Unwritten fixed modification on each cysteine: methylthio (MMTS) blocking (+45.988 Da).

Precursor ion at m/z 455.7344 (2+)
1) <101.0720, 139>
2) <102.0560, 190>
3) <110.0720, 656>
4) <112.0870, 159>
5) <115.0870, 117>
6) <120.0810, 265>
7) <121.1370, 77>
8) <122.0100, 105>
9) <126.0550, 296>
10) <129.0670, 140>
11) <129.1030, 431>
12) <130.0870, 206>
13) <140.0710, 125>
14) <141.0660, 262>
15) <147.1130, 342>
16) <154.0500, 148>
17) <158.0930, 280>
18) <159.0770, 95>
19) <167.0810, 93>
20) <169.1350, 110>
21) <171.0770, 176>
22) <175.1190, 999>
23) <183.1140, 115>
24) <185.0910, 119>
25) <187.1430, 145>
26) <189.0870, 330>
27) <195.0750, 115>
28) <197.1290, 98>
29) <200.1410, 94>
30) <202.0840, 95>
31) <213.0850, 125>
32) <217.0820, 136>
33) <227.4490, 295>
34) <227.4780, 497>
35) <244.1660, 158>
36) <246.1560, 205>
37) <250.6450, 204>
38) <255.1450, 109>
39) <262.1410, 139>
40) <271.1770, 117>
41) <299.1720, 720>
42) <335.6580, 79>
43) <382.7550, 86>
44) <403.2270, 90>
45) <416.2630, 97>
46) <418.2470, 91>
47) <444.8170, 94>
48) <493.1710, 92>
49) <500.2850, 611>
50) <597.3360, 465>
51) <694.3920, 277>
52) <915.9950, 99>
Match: SEPPPLDR (confidence 0.98)
Elemental formula: C39H63N11O14
Source protein: Large ribosomal subunit protein mL37 (MRPL37, Q9BZE1)
Residues: 41-48
Measured neutral mass: 909.454 Da
Order not fixed by the main ion series: S1-E2, L6-D7
Interpreted peaks:
Imm-E	102.0560
Imm-R-NH3	112.0870
y1-NH3	158.0930
y1	175.1190
a2	189.0870
b2	217.0820
y4^2	250.6450
y5^2	299.1720
y3	403.2270
y4	500.2850
y5	597.3360
y6	694.3920

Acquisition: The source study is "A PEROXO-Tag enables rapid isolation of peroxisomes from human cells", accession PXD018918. The specimen is from Homo sapiens. Conditions of this sample: strain: HEK293T; material: whole-cell lysate; extract: none (whole-cell digest); pool: Control-PEROXO and HA-PEROXO cells combined, high pH fractionated. Protease used: trypsin. MS used: Q Exactive HF-X.